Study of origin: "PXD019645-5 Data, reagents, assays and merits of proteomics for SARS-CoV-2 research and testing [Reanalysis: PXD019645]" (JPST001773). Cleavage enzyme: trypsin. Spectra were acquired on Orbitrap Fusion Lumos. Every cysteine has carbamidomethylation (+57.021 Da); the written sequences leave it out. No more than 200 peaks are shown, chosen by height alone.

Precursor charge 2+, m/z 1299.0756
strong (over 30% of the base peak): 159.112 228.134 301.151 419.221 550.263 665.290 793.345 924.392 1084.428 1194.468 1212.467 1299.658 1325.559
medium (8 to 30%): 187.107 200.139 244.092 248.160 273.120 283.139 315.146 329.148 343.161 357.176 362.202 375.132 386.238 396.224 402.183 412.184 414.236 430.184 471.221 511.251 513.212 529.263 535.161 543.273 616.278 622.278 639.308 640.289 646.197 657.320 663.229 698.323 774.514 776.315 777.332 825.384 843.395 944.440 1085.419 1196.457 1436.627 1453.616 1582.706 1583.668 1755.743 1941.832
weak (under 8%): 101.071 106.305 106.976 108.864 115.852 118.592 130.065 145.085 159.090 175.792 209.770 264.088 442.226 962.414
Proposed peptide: SVNLDQWTAEQIQCMQDMGNTK, firm
PTMs: only the fixed ones
Molecular formula: C106H169N31O39S3
Theoretical neutral mass: 2596.1356 Da
Precursor error: +0.4 ppm
Explained intensity: 75%
Bond coverage: 18 of 21
Neutral mass: 2596.137 Da
Order taken from the database: S1-V2, A9-E10, T21-K22
Interpreted peaks:
248.160: y2
362.202: y3
419.221: y4
550.263: y5
665.290: y6
793.345: y7
924.392: y8
1084.428: y9
1212.467: y10
1325.559: y11
1453.616: y12
187.107: b2
301.151: b3
414.236: b4
529.263: b5
657.320: b6
843.395: b7
944.440: b8
776.315: y7-NH3
1194.468: y10-H2O
962.414: y16-NH3 2+
283.139: b3-H2O
396.224: b4-H2O
511.251: b5-H2O
639.308: b6-H2O
640.289: b6-NH3
825.384: b7-H2O
159.112: a2
386.238: a4
200.139: NL-CO internal
228.134: NL internal
244.092: DQ internal
273.120: GNT internal
315.146: QW internal
343.161: NLD internal
357.176: LDQ internal
375.132: MQD internal
442.226: VNLD internal
471.221: NLDQ internal
535.161: CMQD internal
101.071: imm(Q)
159.090: imm(W)